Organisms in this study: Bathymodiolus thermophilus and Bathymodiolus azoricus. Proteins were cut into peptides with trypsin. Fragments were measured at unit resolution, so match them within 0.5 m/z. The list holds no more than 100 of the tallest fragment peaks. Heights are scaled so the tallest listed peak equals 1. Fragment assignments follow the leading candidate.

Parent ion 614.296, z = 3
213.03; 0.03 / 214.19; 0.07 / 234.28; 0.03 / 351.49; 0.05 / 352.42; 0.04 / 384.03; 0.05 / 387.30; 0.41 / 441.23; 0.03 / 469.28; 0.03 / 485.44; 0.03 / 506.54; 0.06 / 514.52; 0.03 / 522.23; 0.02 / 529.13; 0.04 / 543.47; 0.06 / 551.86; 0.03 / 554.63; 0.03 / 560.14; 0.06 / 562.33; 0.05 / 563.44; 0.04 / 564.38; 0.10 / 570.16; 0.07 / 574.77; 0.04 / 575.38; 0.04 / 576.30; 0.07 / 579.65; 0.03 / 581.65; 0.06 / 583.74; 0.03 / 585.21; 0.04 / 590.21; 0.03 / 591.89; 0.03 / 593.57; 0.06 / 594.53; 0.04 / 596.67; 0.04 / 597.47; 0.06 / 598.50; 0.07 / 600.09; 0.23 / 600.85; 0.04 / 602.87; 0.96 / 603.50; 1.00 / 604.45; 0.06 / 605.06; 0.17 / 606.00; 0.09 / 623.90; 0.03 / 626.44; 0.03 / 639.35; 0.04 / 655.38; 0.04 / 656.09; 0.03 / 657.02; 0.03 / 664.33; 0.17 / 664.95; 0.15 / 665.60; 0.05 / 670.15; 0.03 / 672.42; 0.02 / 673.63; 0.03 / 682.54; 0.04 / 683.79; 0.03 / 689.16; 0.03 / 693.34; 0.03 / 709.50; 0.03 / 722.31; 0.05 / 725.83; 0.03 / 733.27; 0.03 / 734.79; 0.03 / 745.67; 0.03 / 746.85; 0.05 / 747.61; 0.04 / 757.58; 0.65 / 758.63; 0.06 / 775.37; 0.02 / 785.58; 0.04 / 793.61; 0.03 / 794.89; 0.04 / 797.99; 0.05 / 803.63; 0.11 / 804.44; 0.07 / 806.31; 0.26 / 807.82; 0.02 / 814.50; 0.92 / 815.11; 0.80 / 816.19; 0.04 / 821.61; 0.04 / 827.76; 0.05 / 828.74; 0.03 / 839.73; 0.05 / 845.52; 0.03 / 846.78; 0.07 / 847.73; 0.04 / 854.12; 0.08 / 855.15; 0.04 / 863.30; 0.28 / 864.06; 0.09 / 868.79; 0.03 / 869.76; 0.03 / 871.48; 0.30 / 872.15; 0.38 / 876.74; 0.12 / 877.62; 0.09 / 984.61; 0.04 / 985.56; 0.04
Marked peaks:
214.19 → b2
600.09 → y9²⁺
664.33 → y10²⁺
757.58 → y11²⁺
814.50 → y12²⁺
871.48 → y13²⁺
Candidate sequences:
1. VNNWEWMDTYLNKK | 0.99
Mods: none | Elemental formula: C84H121N21O24S